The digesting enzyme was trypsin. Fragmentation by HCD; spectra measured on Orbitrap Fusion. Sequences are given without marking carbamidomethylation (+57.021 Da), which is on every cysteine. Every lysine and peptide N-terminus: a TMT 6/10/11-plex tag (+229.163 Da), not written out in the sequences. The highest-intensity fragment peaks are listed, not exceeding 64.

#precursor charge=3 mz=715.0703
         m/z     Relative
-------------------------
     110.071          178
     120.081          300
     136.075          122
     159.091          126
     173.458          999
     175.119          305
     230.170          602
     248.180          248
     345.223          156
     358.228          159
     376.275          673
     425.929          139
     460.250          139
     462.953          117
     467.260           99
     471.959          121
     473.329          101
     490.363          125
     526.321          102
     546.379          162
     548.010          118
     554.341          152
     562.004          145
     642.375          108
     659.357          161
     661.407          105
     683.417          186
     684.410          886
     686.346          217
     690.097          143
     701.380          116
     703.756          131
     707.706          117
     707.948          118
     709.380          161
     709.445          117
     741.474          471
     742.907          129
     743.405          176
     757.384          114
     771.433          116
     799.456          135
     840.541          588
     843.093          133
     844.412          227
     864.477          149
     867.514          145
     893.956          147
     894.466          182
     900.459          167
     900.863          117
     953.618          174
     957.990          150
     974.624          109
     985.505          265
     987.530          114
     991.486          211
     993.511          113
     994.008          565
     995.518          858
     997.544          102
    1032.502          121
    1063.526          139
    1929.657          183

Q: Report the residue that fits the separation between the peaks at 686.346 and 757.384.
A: The peaks are 71.038 apart, matching alanine (A) with residue mass 71.037.

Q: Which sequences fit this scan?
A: VVLAEVIQAFSAPEN(+0.98)AVR, 99%

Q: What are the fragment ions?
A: immonium F = 120.08 | y1 = 175.12 | cleaved tag = 230.17 | y3 = 345.22 | y4 = 460.25 | y6 = 686.35 | b5 = 741.47 | y7 = 757.38 | b6 = 840.54 | y8 = 844.41 | b7 = 953.62 | y9 = 991.49